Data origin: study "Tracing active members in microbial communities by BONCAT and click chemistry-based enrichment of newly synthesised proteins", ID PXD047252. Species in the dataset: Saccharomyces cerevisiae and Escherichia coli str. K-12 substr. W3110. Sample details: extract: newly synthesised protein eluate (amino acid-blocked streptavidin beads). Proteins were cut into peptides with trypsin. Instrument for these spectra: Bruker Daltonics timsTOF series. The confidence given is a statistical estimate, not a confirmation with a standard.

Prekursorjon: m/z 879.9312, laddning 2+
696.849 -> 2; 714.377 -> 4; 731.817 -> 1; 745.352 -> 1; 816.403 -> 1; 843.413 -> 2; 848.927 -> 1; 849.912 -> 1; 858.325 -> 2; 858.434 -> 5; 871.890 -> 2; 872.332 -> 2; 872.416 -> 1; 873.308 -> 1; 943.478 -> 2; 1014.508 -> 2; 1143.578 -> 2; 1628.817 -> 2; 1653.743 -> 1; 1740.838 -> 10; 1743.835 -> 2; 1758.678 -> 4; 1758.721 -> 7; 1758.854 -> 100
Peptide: [Carbamyl]-STKQQEATQPDDVIR
Confidence in the match: long shot, 35%
Measured neutral mass: 1757.848 Da
Peak identities: 1758.854 precursor, 714.377 y6, 1014.508 y9, 1628.817 y14, 943.478 y8, 1143.578 y10, 745.352 b6